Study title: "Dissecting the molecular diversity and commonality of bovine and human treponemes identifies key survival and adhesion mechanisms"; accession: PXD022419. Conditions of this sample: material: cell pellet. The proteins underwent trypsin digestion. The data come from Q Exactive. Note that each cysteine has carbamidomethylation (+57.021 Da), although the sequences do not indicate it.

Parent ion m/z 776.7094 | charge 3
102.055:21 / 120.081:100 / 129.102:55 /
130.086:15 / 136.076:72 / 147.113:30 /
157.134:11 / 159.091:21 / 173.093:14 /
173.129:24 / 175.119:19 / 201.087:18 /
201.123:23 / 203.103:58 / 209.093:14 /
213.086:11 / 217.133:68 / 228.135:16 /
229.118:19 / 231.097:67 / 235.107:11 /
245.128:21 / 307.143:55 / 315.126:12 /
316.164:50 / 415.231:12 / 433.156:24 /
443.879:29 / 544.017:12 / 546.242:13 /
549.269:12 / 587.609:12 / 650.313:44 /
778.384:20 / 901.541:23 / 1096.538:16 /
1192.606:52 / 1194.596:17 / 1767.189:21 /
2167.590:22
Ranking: {"TESDIYAENLPFAVQTELCK": "very likely, 90%"}
Modified residues: only the fixed ones | Chemical formula: C102H158N24O36S | Explained intensity: 76% | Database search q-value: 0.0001 | Protein: 4-alpha-glucanotransferase (FUT82_07830, A0A0B7GU09) | Location: 391-410 | Neutral mass: 2327.106 Da | Residues whose order the peaks leave open: T1-E2, S3-D4, Y6-L10, P11-Q15, E17-L18
Annotated peaks: {"102.055": "imm. E", "120.081": "imm. F", "129.102": "y1-H2O", "130.086": "y1-NH3", "136.076": "imm. Y", "147.113": "y1", "173.093": "int(AE-CO)", "201.087": "int(AE)", "201.123": "int(DI-CO)", "203.103": "a2", "213.086": "b2-H2O", "217.133": "int(PF-CO)", "228.135": "int(NL)", "229.118": "int(DI)", "231.097": "b2", "235.107": "int(YA)", "245.128": "int(PF)", "307.143": "y2", "316.164": "int(PFA)", "415.231": "int(PFAV)", "433.156": "b4", "546.242": "b5", "549.269": "y4", "650.313": "y5", "1192.606": "y10"}